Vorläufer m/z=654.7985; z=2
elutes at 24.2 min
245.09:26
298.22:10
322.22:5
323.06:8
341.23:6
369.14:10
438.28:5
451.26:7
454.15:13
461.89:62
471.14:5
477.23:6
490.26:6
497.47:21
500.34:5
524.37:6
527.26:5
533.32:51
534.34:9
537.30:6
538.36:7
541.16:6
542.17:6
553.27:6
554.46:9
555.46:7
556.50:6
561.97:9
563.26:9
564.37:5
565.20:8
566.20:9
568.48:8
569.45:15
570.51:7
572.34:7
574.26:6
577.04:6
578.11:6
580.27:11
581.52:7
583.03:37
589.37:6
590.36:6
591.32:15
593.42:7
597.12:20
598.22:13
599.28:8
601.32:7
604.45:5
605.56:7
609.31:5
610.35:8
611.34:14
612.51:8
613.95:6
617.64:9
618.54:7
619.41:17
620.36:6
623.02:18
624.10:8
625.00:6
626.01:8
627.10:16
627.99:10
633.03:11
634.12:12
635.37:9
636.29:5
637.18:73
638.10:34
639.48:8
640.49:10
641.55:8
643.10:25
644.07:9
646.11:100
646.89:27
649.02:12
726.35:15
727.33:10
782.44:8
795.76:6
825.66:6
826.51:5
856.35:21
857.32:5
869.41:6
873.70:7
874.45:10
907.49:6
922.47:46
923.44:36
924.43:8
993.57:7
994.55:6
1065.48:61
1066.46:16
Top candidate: EGEAPVQM(+15.99)EFR (prob. 99%)
PTMs: oxidation on M8
Formula: C55H85N15O20S
Precursor error: +0.6 ppm
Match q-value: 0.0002
Neutral mass: 1307.582 Da
Peptide ends: one end was not made by the enzyme
Stretches of unproven order: E1-G2, P5-V6, Q7-M8, F10-R11
Assignments: 298.22 b3-H2O, 322.22 y2, 369.14 b4-H2O, 451.26 y3, 461.89 y7++, 497.47 y8++, 561.97 y9++, 565.20 b6-H2O, 580.27 y4-H2O, 583.03 b6, 646.11 p-H2O++, 726.35 y5, 922.47 y7, 993.57 y8

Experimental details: Sample conditions: run type: standard; material: synthetic tryptic peptide pool. Instrument: Orbitrap Fusion ETD (fragmentation by CID). Low-resolution MS/MS; allow 0.5 m/z on fragment masses. Sample: chemically synthesised peptides.